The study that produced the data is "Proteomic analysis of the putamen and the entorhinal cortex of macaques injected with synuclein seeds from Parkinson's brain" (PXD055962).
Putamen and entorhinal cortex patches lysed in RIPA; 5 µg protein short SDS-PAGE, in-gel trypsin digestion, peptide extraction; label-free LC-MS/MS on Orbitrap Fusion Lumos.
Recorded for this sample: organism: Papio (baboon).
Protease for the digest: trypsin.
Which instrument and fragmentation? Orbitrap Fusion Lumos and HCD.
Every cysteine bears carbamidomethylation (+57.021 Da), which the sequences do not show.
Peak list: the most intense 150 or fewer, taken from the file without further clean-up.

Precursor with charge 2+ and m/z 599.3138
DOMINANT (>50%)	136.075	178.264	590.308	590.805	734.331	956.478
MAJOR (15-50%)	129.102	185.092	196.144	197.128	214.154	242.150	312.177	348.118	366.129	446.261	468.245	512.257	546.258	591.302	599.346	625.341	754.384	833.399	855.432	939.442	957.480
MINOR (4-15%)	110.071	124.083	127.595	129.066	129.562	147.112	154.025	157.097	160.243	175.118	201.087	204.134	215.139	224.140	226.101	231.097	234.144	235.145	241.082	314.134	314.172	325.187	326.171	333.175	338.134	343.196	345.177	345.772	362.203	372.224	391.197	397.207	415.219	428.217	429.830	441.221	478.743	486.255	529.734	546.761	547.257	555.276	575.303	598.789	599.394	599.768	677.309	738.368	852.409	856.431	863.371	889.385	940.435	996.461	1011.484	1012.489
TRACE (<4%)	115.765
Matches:
1) QITTELAEHR: 0.99
PTMs: none
Intensity explained: 41%
Cleavages seen: 8 of 9
Protein: Pleckstrin and Sec7 domain containing 3 (PSD3, A0A8I5NIC6)
Precursor neutral mass: 1196.613 Da
Marked peaks:
y8: 956.478
parent-H2O²⁺: 590.308
parent-H2O²⁺+i: 590.805
a2: 214.154
y5: 625.341
y8+i: 957.480
y7: 855.432
y2: 312.177
y4: 512.257
y6: 754.384
parent-H2O²⁺+2i: 591.302
b2: 242.150
y1: 175.118
int TELA: 415.219
b5-H2O: 555.276
int ELA: 314.172
y8²⁺: 478.743
y7+i: 856.431
y3: 441.221
b3: 343.196
b3-NH3: 326.171
y7²⁺: 428.217
b3-H2O: 325.187
b2-H2O: 224.140
imm. H: 110.071